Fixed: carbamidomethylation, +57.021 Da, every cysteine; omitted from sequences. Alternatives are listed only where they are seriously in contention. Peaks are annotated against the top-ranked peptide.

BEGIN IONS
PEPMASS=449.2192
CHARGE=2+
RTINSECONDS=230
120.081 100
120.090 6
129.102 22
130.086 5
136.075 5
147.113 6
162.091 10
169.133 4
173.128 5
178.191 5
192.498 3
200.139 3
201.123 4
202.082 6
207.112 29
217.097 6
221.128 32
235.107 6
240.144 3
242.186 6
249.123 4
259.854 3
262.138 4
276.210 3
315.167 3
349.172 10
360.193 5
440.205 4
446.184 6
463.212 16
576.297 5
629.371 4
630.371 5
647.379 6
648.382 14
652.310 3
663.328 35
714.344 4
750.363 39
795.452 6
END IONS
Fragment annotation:
120.081 → F immonium
129.102 → y1-H2O+
130.086 → y1-NH3+
147.113 → y1+
173.128 → internal-SI-CO
201.123 → internal-SI
202.082 → internal-NS
207.112 → a2+
217.097 → b2-H2O+
235.107 → b2+
262.138 → y2+
315.167 → internal-SIN
349.172 → y3+
446.184 → y4-NH3+
463.212 → y4+
576.297 → y5+
663.328 → y6+
750.363 → y7+
Possible sequences:
- FSSINSDK | confident
PTMs: none
Molecular formula: C38H60N10O15
Error: -0.1 ppm
Matched intensity: 70%
Bonds covered: 7 of 7
Stretches of unproven order: none

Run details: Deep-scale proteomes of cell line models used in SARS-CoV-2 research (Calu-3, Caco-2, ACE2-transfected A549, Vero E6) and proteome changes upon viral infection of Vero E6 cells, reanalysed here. Peptides were produced with trypsin as the protease. Data were collected on Orbitrap Fusion Lumos.